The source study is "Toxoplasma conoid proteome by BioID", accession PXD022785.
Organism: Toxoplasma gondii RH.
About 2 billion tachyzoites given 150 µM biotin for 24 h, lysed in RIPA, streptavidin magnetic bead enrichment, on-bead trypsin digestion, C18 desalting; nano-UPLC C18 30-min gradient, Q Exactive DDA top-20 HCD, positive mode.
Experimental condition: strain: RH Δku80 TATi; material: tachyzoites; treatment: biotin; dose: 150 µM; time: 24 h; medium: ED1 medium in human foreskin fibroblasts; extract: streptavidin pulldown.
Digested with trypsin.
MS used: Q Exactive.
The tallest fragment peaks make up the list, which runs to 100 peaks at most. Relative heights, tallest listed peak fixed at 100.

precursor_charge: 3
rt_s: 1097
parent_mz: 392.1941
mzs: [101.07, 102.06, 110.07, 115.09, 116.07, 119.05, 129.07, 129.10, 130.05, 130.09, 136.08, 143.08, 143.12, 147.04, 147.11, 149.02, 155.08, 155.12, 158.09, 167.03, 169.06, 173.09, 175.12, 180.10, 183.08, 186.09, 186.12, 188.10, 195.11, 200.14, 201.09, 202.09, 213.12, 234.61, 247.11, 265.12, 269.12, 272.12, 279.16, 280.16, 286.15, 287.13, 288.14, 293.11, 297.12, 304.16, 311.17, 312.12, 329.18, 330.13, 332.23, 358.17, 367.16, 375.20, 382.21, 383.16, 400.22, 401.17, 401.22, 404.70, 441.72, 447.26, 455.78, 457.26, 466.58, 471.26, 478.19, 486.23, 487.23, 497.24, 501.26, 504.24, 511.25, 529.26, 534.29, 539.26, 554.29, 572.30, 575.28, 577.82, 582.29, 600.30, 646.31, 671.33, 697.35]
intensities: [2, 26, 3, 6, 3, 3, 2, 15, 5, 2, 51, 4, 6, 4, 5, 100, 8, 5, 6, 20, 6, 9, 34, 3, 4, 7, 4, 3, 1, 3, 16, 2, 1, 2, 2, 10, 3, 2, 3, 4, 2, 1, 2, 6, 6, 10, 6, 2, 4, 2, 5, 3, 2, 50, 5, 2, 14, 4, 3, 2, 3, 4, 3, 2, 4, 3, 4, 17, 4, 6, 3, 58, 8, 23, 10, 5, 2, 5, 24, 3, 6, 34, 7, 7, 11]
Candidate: KAEAEAAEAER
Probability correct: 99%
Runners-up: none found
PTMs: none
Formula: C47H79N15O20
Mass error: -1.8 ppm
Bond coverage: 9 of 10
From protein: GAP45 (BN1205_064420, A0A0F7V9A2)
Neutral mass: 1173.560 Da
Explained peaks:
175.12  y1
304.16  y2
375.20  y3
188.10  y3++
504.24  y4
575.28  y5
288.14  y5++
646.31  y6
200.14  b2
329.18  b3
400.22  b4
529.26  b5
600.30  b6
671.33  b7
158.09  y1-NH3
286.15  y2-H2O
287.13  y2-NH3
358.17  y3-NH3
486.23  y4-H2O
311.17  b3-H2O
382.21  b4-H2O
511.25  b5-H2O
582.29  b6-H2O
572.30  a6
115.09  int. AA-CO
143.08  int. AA
173.09  int. AE-CO
183.08  int. AE-H2O
201.09  int. AE
272.12  int. AEA
312.12  int. EAE-H2O
330.13  int. EAE
401.17  int. AEAE
102.06  imm. E